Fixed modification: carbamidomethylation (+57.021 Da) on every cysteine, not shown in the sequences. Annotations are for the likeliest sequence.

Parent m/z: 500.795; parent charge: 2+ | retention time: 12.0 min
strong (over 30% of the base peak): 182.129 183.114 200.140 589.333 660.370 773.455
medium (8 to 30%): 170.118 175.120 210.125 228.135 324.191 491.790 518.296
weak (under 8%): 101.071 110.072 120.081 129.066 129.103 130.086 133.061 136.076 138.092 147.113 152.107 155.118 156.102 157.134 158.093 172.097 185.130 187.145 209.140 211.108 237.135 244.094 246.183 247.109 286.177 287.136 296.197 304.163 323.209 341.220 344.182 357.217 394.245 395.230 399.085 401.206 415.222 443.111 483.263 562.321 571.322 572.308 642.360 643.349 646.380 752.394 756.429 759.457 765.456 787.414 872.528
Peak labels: 175.12 y_1; 304.16 y_2; 518.30 y_3; 589.33 y_4; 660.37 y_5; 773.46 y_6; 872.53 y_7; 228.14 b_2; 341.22 b_3; 158.09 y_1-NH3; 287.14 y_2-NH3; 571.32 y_4-H2O; 572.31 y_4-NH3; 642.36 y_5-H2O; 643.35 y_5-NH3; 756.43 y_6-NH3; 210.13 b_2-H2O; 211.11 b_2-NH3; 323.21 b_3-H2O; 324.19 b_3-NH3; 394.25 b_4-H2O; 395.23 b_4-NH3; 101.07 a_1; 200.14 a_2; 491.79 prec-H2O++; 157.13 internal-LA-CO; 185.13 internal-LA; 286.18 internal-AK(+86.04); 344.18 internal-K(+86.04)E; 357.22 internal-AAK(+86.04); 415.22 internal-AK(+86.04)E
Possible identities:
#1 QVLAAK(+86.04)ER | 90%
Modified residues: hydroxyisobutyrylation on K6 | Calculated mass: 999.5713 Da | Intensity explained: 70% | Backbone bonds with an ion: 7 of 7 | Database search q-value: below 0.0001 | Protein's organism: Mus musculus | Measured neutral mass: 999.575 Da | Order not shown by the fragments: none

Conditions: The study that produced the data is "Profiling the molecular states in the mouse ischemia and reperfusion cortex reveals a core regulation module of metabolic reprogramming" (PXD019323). The sample comes from Mus musculus. The study examines how lactate accumulating during the ischemia stage of ischemic stroke affects brain injury through protein lysine lactylation. Label-free proteome and lactylproteome profiling compared mouse ischemic cortex from sham mice, mice after 6 h ischemia, and mice after 1.5 h ischemia plus 24 h reperfusion, with three replicates per group. The digestion used trypsin. The peptide ions were fragmented by HCD; the mass spectrometer was Q Exactive Plus.